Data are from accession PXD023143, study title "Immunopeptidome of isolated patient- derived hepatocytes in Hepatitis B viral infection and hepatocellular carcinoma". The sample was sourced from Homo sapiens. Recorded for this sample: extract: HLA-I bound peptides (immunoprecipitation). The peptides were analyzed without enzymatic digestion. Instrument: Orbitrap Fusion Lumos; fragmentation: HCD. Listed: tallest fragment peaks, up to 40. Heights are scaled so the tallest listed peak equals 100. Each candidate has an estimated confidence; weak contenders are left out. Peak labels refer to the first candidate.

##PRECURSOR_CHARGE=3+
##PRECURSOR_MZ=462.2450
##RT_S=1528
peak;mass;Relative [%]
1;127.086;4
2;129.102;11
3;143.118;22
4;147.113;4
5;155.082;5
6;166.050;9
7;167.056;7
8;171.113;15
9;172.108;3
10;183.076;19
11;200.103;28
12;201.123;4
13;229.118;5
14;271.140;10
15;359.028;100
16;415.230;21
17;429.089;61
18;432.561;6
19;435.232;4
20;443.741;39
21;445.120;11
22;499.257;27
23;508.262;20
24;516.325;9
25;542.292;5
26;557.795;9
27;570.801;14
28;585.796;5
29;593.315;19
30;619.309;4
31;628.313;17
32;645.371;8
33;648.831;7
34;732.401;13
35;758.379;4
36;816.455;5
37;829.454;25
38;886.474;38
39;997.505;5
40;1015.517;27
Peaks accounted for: 147.113 y1 +K | 516.325 y4 +NVR | 645.371 y5 +E | 732.401 y6 +S | 829.454 y7 +P | 415.230 y7^2+ | 886.474 y8 +G | 443.741 y8^2+ | 1015.517 y9 +E | 508.262 y9^2+ | 557.795 y10^2+ +V | 593.315 y11^2+ +A | 200.103 b2 +AQ | 271.140 b3 +A | 129.102 y1-H2O | 435.232 y8-NH3^2+ | 997.505 y9-H2O | 648.831 y12-NH3^2+ | 183.076 b2-NH3 | 172.108 a2 | 127.086 internal GP-CO | 143.118 internal AV-CO | 155.082 internal GP | 171.113 internal AV | 201.123 internal VE-CO | 229.118 internal VE
Sequence: AQAVEGPSENVRK
Match confidence: confident
Other contenders: n/a
PTMs: none; Molecular formula: C57H97N19O21; Theoretical neutral mass: 1383.7106 Da; Backbone bonds with an ion: 9 of 12; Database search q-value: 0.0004; From protein: Cytochrome b-c1 complex subunit 1, mitochondrial (UQCRC1, P31930); Residues: 198-210; Species: Homo sapiens; Residues whose order the peaks leave open: A1-Q2, N10-R12